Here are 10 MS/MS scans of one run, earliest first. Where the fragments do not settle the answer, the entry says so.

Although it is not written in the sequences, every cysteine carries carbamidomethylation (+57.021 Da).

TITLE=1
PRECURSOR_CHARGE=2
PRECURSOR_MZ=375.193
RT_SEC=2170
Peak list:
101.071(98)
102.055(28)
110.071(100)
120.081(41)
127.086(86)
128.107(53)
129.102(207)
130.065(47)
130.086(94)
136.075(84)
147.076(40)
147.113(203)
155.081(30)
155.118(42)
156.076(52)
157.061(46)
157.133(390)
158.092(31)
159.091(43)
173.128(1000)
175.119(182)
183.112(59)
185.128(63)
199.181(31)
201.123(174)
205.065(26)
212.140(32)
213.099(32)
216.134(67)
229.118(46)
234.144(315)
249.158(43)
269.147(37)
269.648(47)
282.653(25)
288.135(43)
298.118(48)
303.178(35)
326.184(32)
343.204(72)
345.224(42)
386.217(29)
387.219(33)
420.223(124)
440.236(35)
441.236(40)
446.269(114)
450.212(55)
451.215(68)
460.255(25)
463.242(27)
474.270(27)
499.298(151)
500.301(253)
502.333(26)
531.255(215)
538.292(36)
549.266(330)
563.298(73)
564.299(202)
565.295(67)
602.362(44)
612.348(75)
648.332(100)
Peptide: not identified

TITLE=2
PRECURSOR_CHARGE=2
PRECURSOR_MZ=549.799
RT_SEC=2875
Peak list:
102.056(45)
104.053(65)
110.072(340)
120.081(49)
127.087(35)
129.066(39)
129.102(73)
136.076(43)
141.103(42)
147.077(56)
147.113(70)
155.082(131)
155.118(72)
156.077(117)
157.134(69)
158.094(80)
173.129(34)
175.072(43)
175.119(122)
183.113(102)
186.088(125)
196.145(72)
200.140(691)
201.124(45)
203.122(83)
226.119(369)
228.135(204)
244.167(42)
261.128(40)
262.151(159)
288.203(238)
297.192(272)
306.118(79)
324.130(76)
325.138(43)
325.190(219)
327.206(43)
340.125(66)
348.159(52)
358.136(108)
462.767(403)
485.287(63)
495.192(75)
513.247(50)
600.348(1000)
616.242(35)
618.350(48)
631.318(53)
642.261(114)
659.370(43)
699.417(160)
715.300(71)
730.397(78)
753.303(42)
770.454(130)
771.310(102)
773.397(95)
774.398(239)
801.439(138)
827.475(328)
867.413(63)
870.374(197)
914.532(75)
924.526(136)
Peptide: no confident match

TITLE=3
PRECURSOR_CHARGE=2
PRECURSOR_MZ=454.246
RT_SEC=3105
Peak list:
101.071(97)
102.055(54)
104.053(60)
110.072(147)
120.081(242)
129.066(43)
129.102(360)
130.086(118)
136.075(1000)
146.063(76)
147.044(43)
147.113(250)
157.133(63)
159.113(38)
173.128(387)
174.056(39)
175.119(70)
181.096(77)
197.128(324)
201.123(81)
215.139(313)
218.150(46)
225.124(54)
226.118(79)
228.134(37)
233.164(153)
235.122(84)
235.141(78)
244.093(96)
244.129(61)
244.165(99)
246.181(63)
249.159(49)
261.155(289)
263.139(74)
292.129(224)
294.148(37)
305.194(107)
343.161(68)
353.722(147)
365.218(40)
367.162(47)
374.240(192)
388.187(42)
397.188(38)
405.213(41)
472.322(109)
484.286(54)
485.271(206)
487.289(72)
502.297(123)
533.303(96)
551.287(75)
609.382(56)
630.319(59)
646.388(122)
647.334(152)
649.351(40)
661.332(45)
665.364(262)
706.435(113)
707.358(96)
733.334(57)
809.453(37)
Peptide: ELYQINK
Assignment confidence: strong, 95%
Fragment annotation:
  101.071 imm(Q)
  102.055 a1
  129.102 y1-H2O
  130.086 y1-NH3
  136.075 imm(Y)
  147.113 y1
  215.139 a2
  225.124 b2-H2O
  228.134 internal-IN
  244.129 y2-NH3
  261.155 y2
  292.129 internal-YQ
  374.240 y3
  388.187 b3-H2O
  405.213 internal-LYQ
  484.286 y4-H2O
  485.271 y4-NH3
  502.297 y4
  647.334 b5
  665.364 y5

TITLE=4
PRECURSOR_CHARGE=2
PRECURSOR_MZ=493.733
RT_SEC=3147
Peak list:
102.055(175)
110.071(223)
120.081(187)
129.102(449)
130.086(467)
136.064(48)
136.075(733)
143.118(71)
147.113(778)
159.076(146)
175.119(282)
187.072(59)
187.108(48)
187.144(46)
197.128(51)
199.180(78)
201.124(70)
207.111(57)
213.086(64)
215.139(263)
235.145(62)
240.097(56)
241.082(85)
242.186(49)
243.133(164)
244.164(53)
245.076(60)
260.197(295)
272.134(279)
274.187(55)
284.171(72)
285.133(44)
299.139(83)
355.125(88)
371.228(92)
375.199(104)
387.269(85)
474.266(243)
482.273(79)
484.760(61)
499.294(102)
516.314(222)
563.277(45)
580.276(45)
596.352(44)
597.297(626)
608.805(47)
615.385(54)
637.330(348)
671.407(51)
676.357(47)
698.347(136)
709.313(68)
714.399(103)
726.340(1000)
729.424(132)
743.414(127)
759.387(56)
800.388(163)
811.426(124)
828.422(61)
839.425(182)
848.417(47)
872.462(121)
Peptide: DAYYVAER
Assignment confidence: moderate, 80%
Runners-up: another sequence or form - very weak, 20%
Fragment annotation:
  102.055 imm(E)
  136.075 imm(Y)
  159.076 a2
  175.119 y1
  187.072 b2
  375.199 y3
  474.266 y4
  637.330 y5
  800.388 y6
Likely interfering peptide: RDPLDEIK, 2+, precursor 493.27. Ions: y1 147.113, y2 260.197, b2 272.134, b4 482.273, b5 597.297, y6 714.399, b6 726.340, b7 839.425

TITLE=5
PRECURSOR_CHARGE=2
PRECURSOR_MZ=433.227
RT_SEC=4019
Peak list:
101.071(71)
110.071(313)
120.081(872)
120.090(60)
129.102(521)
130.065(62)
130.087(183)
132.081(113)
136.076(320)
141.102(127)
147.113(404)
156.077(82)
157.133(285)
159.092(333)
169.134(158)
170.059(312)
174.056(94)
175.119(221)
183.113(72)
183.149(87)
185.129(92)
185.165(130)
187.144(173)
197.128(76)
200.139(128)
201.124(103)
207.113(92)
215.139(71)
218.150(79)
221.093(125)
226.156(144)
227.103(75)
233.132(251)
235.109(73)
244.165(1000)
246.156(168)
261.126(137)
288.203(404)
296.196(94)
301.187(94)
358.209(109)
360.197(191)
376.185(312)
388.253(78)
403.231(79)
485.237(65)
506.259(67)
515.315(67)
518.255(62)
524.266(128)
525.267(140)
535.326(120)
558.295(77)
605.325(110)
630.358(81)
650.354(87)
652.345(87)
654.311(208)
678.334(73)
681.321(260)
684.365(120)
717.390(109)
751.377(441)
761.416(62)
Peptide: M[Oxidation]LVFDPK
Assignment confidence: weak, 50%
Runners-up: another sequence or form - weak, 50%
Fragment annotation:
  120.081 imm(F)
  129.102 y1-H2O
  130.087 y1-NH3
  147.113 y1
  197.128 b2-CH4SO
  226.156 y2-H2O
  233.132 a2
  244.165 y2
  261.126 b2
  296.196 b3-CH4SO
  360.197 b3
  506.259 y4
  558.295 b5-CH4SO
  605.325 y5

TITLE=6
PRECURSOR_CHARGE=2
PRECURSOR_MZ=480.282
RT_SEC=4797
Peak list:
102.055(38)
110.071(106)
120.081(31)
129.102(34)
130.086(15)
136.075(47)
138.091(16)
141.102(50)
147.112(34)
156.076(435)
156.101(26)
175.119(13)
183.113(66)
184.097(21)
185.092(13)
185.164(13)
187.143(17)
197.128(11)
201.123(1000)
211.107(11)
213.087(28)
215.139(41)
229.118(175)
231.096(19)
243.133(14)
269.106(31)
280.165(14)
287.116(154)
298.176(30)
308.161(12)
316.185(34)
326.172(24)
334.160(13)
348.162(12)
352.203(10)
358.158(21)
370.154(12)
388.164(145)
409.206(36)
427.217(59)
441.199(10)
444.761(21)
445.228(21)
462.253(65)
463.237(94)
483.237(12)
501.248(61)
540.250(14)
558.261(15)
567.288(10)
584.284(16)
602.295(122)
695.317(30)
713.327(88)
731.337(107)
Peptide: APEVLFGVK
Assignment confidence: very weak, 25%
Runners-up: another sequence or form - moderate, 75%
Fragment annotation:
  102.055 imm(E)
  120.081 imm(F)
  129.102 y1-H2O
  130.086 y1-NH3
  141.102 a2
  147.112 y1
  444.761 y8 2+

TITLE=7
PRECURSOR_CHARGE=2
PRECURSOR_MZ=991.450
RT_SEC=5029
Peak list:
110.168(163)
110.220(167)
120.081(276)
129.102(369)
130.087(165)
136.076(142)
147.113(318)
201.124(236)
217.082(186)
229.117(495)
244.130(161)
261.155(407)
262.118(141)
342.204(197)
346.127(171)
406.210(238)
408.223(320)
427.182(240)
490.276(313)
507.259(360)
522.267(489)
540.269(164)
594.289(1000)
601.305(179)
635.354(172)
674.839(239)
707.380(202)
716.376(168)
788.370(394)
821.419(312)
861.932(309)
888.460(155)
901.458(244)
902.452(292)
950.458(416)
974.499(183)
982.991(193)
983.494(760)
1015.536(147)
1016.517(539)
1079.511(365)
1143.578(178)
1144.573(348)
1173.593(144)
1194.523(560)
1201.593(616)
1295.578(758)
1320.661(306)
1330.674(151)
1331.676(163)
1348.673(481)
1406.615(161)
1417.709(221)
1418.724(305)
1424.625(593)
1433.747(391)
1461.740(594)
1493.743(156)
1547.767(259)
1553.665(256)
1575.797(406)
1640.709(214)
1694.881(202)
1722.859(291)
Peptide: no reliable match

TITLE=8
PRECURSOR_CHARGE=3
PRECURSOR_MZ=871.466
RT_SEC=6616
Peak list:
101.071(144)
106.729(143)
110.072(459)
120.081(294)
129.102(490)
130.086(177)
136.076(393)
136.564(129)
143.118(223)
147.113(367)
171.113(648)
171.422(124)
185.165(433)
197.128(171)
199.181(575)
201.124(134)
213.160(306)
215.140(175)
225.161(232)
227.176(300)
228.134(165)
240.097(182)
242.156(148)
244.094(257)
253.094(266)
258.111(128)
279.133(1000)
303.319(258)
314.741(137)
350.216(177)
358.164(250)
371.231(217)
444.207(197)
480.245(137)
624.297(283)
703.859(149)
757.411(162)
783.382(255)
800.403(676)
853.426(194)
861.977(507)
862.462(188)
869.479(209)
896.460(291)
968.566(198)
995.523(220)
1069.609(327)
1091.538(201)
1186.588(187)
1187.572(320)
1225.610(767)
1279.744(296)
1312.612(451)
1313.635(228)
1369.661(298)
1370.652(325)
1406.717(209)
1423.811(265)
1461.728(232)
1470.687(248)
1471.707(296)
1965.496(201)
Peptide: none found

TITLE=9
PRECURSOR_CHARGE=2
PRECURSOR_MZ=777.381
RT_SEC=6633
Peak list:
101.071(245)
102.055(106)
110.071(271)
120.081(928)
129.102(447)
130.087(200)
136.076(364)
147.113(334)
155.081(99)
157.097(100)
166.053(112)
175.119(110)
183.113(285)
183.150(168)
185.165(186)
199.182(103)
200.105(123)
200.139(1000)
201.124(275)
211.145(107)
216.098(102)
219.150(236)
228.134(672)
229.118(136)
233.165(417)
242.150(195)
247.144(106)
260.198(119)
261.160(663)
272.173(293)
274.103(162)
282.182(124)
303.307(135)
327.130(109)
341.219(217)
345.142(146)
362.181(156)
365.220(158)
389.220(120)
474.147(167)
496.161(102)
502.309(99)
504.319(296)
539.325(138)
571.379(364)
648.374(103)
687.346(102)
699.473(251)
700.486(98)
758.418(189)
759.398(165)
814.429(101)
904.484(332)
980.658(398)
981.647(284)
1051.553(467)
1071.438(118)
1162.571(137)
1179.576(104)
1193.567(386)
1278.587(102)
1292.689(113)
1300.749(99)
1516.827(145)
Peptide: unassigned

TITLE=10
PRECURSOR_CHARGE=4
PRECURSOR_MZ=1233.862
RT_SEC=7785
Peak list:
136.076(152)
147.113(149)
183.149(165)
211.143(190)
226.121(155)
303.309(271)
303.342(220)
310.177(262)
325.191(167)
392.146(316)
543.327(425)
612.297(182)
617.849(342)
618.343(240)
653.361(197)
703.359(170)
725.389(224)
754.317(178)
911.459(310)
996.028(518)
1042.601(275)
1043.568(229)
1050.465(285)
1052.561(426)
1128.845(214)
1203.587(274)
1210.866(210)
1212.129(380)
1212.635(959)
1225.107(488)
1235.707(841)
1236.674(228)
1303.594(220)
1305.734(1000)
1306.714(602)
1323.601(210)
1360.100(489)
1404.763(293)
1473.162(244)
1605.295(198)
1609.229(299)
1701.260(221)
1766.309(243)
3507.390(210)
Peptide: unidentified

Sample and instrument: Digestion of the proteins employed trypsin. Fragmentation = HCD.